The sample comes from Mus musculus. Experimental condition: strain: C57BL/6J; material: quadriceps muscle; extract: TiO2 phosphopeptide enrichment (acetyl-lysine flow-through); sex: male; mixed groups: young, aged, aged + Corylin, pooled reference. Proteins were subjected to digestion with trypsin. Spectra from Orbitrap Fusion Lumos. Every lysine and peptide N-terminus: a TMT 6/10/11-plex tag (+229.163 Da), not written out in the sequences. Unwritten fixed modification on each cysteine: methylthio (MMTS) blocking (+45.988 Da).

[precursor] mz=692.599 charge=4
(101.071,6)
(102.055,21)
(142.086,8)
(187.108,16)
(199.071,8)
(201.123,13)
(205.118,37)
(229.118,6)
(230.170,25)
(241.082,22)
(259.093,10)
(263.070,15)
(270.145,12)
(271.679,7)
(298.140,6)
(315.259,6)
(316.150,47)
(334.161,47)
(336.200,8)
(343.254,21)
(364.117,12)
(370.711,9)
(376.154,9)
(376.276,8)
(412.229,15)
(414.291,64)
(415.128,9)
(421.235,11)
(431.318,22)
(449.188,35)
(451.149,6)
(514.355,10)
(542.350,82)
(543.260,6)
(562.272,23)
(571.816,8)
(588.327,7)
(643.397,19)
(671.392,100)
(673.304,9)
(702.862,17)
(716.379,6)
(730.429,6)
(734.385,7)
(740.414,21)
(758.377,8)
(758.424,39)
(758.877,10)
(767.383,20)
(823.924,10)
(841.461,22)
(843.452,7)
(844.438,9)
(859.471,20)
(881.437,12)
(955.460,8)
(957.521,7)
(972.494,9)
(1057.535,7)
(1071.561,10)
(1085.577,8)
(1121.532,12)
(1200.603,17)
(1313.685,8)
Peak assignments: -
Candidates: no confident match